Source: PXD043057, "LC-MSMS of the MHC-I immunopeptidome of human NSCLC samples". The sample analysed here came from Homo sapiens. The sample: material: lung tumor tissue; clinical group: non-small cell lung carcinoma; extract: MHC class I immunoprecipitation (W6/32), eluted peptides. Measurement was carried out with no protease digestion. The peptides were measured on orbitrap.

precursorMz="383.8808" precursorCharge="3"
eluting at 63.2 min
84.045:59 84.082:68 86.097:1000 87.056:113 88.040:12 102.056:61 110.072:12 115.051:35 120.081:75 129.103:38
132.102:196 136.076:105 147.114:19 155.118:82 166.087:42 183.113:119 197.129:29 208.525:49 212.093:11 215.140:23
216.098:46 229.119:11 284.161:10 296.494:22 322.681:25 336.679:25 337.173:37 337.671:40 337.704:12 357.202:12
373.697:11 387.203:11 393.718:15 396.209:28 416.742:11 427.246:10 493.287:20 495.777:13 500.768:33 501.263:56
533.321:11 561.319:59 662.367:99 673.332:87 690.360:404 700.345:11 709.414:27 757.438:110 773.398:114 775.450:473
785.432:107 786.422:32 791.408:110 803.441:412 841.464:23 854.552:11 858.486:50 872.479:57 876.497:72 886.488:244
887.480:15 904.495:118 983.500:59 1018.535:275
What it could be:
  KRFEELTNL [90%]
  FREKETLNI [5%]
The evidence is split between these peptides.
Elemental formula: C51H84N14O16 | Theoretical neutral mass: 1148.6190 Da | Share of listed intensity explained: 76% | Cleavages seen: 5 of 8 | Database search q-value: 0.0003 | Precursor neutral mass: 1148.621 Da | Residues the ladder does not order: K1-E4
What each peak is for the leading candidate: 86.097 immonium L/I, 775.450 a(6), 803.441 b(6), 690.360 b(5), 1018.535 b(8), 886.488 b(7)-H2O, 132.102 y(1), 904.495 b(7), 87.056 immonium N, 785.432 b(6)-H2O, 662.367 a(5), 673.332 b(5)-NH3, 120.081 immonium F, 876.497 a(7), 84.082 immonium K-NH3, 102.056 immonium E, 561.319 b(4), 84.045 immonium E-H2O, 501.263 b(8)-NH3^2, 216.098 int. TN, 337.173 b(5)-NH3^2, 500.768 b(8)-H2O^2, 786.422 b(6)-NH3, 197.129 int. LT-H2O, 336.679 b(5)-H2O^2, 215.140 int. LT, 393.718 b(6)-NH3^2, 229.119 y(2)-NH3, 533.321 a(4)